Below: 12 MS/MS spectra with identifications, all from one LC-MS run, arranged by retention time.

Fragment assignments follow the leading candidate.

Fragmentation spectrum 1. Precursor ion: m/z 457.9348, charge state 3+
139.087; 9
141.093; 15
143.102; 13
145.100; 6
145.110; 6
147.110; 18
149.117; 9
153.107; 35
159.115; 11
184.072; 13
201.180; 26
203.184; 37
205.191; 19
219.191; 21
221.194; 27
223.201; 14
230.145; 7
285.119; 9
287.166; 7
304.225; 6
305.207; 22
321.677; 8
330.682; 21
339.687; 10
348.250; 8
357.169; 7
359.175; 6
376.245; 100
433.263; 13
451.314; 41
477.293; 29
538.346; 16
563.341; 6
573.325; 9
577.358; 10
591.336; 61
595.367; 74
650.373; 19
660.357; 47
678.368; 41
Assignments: 348.250 = a1+, 376.245 = b1+, 451.314 = y1+, 477.293 = b2+, 538.346 = y2+, 563.341 = a3+, 573.325 = b3-H2O+, 577.358 = y3-H2O+, 591.336 = b3+, 595.367 = y3+, 650.373 = a4+, 660.357 = b4-H2O+, 678.368 = b4+
Peptide matches:
#1 [iTRAQ8plex]-ATNSVGSK[iTRAQ8plex] (99%)

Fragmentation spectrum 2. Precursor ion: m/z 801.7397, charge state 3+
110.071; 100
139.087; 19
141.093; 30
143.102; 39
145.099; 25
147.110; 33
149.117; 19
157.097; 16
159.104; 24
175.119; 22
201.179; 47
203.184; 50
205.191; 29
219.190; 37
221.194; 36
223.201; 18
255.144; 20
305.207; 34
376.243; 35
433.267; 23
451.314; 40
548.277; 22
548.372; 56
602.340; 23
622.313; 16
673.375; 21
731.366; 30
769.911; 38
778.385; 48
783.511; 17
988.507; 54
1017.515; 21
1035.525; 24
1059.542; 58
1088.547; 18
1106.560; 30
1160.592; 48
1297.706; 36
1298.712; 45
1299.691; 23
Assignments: 110.071 = H immonium, 175.119 = y1+, 255.144 = y2-NH3+, 433.267 = b1+, 622.313 = b9++, 731.366 = y7+, 778.385 = b4+, 988.507 = y10+, 1017.515 = b7-H2O+, 1035.525 = b7+, 1059.542 = y11+, 1088.547 = b8-H2O+, 1106.560 = b8+, 1160.592 = y12+
Peptide matches:
#1 [iTRAQ8plex]-QDTELGSAHTAGTVSSPTSPR (90%)

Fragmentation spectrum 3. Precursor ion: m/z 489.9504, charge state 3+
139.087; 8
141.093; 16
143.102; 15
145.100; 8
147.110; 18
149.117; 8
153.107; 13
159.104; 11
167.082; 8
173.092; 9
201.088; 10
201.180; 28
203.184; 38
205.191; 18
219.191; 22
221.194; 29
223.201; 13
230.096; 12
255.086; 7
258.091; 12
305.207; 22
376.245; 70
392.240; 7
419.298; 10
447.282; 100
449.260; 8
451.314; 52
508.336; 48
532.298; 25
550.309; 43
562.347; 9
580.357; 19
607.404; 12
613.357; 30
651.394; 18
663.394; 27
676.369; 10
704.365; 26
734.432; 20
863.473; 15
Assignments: 305.207 = cleaved tag, 376.245 = b1+, 447.282 = b2+, 451.314 = y1+, 562.347 = y2-H2O+, 580.357 = y2+, 651.394 = y3+, 676.369 = a4+, 704.365 = b4+
Peptide matches:
#1 [iTRAQ8plex]-AAPC[Carbamidomethyl]LAEK[iTRAQ8plex] (99%)
Likely also present: [iTRAQ8plex]-SGTIAEVGK[iTRAQ8plex]/3 at m/z 490.63, with 449.260 = b2+, 508.336 = y2+, 550.309 = b3+, 607.404 = y3+, 663.394 = b4+, 734.432 = b5+, 863.473 = b6+

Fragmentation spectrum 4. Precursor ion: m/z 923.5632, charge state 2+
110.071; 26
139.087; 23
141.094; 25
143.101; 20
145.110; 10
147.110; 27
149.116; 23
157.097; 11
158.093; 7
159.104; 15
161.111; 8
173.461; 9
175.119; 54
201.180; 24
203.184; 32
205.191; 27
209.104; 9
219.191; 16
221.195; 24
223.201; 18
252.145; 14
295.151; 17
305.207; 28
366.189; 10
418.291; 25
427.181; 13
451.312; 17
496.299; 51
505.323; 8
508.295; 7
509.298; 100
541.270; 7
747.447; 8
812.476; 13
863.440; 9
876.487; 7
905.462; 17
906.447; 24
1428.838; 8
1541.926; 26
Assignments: 305.207 = cleaved tag, 418.291 = b1+, 451.312 = y1+, 505.323 = b2+, 747.447 = b4+, 876.487 = b5+, 1428.838 = y7+
Peptide matches:
#1 [iTRAQ8plex]-LSLEESK[iTRAQ8plex]K[iTRAQ8plex] (90%)

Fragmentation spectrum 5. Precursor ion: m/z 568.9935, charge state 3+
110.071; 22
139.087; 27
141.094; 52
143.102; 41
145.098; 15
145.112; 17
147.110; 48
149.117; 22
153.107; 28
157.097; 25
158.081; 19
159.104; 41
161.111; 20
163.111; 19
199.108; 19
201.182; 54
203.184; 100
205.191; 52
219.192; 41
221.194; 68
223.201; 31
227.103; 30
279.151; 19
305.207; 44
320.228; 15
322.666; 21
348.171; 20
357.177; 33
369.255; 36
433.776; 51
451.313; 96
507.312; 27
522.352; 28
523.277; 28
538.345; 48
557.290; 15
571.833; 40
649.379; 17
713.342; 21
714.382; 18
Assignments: 110.071 = H immonium, 279.151 = b2++, 322.666 = b3++, 357.177 = b4-H2O++, 451.313 = y1+, 522.352 = y2+, 557.290 = b2+, 713.342 = b4-H2O+
Peptide matches:
#1 [iTRAQ8plex]-HDSSLPELAK[iTRAQ8plex] (90%)

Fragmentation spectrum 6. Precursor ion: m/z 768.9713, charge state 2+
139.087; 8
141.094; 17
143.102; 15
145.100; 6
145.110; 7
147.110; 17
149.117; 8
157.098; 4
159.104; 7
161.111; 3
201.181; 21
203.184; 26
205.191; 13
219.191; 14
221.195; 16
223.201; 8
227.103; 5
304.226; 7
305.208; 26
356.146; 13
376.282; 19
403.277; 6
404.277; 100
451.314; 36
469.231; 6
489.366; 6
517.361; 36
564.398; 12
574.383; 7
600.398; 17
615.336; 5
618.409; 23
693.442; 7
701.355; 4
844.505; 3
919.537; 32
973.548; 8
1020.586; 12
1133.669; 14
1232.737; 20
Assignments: 227.103 = int PE, 356.146 = int PEE, 376.282 = a1+, 404.277 = b1+, 451.314 = y1+, 469.231 = int PEEI, 489.366 = a2+, 517.361 = b2+, 564.398 = y2+, 600.398 = b3-H2O+, 618.409 = b3+, 693.442 = y3+, 844.505 = b5+, 919.537 = y5+, 973.548 = b6+, 1020.586 = y6+, 1133.669 = y7+
Peptide matches:
#1 [iTRAQ8plex]-VITPEEIK[iTRAQ8plex] (99%)

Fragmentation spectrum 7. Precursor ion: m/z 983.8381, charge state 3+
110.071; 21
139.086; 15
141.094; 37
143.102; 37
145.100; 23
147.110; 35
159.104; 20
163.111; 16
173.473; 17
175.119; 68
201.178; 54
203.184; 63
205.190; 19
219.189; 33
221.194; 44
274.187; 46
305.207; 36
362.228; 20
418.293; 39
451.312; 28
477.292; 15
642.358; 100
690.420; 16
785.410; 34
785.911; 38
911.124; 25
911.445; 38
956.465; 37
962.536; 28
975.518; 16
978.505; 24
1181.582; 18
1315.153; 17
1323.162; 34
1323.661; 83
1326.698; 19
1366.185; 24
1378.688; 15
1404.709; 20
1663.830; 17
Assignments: 175.119 = y1+, 274.187 = y2+, 785.410 = y7-NH3+, 956.465 = y16++, 1181.582 = y10+
Peptide matches:
#1 [iTRAQ8plex]-GK[iTRAQ8plex]EDMLSQRDYESASLQEVR (90%)

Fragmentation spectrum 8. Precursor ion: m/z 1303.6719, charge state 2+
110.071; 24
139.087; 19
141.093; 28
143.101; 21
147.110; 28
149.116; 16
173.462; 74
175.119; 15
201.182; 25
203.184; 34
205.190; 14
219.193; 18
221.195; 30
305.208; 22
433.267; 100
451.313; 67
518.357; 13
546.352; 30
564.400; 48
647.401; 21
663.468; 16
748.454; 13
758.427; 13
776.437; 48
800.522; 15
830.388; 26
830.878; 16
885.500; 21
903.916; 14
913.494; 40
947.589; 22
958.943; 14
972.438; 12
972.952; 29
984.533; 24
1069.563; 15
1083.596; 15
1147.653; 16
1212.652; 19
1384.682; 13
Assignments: 110.071 = H immonium, 305.208 = cleaved tag, 433.267 = b1+, 451.313 = y1+, 518.357 = a2+, 546.352 = b2+, 564.400 = y2+, 647.401 = b3+, 663.468 = y3+, 758.427 = b4-H2O+, 776.437 = b4+, 800.522 = y4+, 830.388 = b12++, 885.500 = a5+, 903.916 = b13++, 913.494 = b5+, 947.589 = y5+, 972.438 = b14++, 984.533 = b6+, 1083.596 = b7+, 1212.652 = b8+, 1384.682 = b10+
Peptide matches:
#1 [iTRAQ8plex]-QLTEHAVEGDC[Carbamidomethyl]DFHVLK[iTRAQ8plex] (99%)

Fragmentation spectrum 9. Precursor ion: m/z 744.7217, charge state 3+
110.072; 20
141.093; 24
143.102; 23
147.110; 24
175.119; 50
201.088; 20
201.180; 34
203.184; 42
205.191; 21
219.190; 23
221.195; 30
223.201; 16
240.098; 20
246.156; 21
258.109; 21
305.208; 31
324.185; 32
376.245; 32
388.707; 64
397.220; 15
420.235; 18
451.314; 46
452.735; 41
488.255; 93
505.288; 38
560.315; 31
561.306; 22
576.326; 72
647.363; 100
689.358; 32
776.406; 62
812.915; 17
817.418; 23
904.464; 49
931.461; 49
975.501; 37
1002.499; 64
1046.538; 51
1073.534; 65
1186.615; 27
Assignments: 175.119 = y1+, 201.088 = int EA, 240.098 = int EQ-H2O, 246.156 = y2+, 258.109 = int EQ, 376.245 = b1+, 505.288 = b2+, 560.315 = y5+, 576.326 = b3+, 647.363 = b4+, 689.358 = y6+, 776.406 = b5+, 817.418 = y7+, 904.464 = b6+, 931.461 = y8+, 975.501 = b7+, 1002.499 = y9+, 1046.538 = b8+, 1073.534 = y10+, 1186.615 = y11+
Peptide matches:
#1 [iTRAQ8plex]-AEAAEQAALAANQESNIAR (99%)

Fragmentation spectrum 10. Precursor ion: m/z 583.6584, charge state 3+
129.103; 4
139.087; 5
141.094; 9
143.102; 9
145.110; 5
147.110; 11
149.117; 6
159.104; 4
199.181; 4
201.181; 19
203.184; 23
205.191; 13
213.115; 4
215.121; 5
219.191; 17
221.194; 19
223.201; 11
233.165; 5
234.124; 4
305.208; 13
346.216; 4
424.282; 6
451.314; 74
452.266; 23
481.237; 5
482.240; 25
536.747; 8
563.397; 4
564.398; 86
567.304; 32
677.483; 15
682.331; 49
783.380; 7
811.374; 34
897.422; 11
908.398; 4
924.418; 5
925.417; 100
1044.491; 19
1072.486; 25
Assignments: 424.282 = a1+, 451.314 = y1+, 564.398 = y2+, 567.304 = b2+, 677.483 = y3+, 682.331 = b3+, 783.380 = a4+, 811.374 = b4+, 897.422 = a5+, 908.398 = b5-NH3+, 925.417 = b5+, 1044.491 = a6+, 1072.486 = b6+
Peptide matches:
#1 [iTRAQ8plex]-FDDENFILK[iTRAQ8plex] (99%)

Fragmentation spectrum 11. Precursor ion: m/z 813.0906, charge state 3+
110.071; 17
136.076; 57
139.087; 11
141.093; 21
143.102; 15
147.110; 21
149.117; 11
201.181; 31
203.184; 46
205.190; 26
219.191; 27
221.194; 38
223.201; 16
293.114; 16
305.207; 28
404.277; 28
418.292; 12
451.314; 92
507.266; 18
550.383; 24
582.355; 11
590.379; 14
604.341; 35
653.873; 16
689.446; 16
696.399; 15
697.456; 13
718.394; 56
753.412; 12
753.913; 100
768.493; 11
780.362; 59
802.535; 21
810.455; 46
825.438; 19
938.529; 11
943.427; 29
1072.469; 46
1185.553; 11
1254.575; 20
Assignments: 136.076 = Y immonium, 451.314 = y1+, 507.266 = b2+, 582.355 = y2+, 696.399 = y3+, 780.362 = b5+, 825.438 = y4+, 938.529 = y5+, 943.427 = b6+, 1072.469 = b7+, 1185.553 = b8+, 1254.575 = b9-H2O+
Peptide matches:
#1 [iTRAQ8plex]-SDSGEYELSVQIENMK[iTRAQ8plex] (90%)

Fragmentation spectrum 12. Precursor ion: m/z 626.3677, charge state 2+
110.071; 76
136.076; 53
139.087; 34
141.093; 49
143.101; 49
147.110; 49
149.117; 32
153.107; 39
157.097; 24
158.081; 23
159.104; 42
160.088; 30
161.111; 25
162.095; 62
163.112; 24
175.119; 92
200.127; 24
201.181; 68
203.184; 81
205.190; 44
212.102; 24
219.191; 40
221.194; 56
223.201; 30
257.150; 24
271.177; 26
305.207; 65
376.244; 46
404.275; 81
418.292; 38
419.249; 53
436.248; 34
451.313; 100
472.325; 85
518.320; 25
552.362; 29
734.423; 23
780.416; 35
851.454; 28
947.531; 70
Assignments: 175.119 = y1+, 271.177 = y2-NH3+, 419.249 = b1+, 472.325 = y4+, 518.320 = b2+, 734.423 = y6+, 780.416 = b4+, 851.454 = b5+, 947.531 = b6-NH3+
Peptide matches:
#1 [iTRAQ8plex]-NVFDALIR (99%)

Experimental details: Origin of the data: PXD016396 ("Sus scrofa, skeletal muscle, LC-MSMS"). The sample was taken from Sus scrofa domesticus. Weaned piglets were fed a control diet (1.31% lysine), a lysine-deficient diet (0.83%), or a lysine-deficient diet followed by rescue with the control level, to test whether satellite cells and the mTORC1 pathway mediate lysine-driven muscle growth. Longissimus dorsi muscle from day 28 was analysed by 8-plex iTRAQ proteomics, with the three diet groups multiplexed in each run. The sample: run type: fraction series; strain: Duroc x Landrace x Large White crossbred; material: longissimus dorsi skeletal muscle; multiplexed diets: control (1.31% lysine), lysine deficiency (0.83% lysine), lysine rescue, pooled reference; fraction: 10. Digestion: trypsin. Which instrument and fragmentation? Orbitrap Fusion and HCD.